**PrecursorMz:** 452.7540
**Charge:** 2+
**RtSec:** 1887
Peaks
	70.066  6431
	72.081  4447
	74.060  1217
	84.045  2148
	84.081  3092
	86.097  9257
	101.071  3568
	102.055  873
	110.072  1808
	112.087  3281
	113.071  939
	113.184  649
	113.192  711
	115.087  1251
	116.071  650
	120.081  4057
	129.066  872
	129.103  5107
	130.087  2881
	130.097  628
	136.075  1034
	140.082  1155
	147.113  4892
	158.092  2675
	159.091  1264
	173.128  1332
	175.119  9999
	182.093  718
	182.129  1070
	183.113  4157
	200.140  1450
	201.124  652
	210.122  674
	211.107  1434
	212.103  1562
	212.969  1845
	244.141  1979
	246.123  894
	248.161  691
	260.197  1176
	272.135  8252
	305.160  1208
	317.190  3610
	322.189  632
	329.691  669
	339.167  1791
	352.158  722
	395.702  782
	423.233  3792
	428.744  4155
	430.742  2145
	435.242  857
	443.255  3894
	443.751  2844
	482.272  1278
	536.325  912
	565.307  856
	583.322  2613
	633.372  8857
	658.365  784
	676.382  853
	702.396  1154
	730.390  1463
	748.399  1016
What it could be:
  RDPTLFR (high)
Modified residues: none; Formula: C40H65N13O11; Monoisotopic mass: 903.4926 Da; Precursor mass error: +0.9 ppm; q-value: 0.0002; Taxon: Bos taurus; Order not fixed by the main ion series: T4-L5
Assigned peaks: 175.12 = y(1); 322.19 = y(2); 536.33 = y(4); 633.37 = y(5); 317.19 = y(5)++; 748.40 = y(6); 272.14 = b(2); 583.32 = b(5); 730.39 = b(6); 158.09 = y(1)-NH3; 305.16 = y(2)-NH3; 352.16 = b(3)-NH3; 565.31 = b(5)-H2O; 244.14 = a(2); 702.40 = a(6); 443.75 = prec-H2O++; 70.07 = immonium P; 74.06 = immonium T; 86.10 = immonium L/I; 112.09 = immonium R-NH3; 120.08 = immonium F

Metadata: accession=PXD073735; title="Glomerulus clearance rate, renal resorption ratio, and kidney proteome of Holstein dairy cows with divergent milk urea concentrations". Sample origin: Bos taurus. Recorded for this sample: strain: German Holstein; material: kidney cortex and medulla; medium: total mixed ration, 15% crude protein. Enzyme used for proteolysis: trypsin. Measurements were performed with Q Exactive HF as the instrument.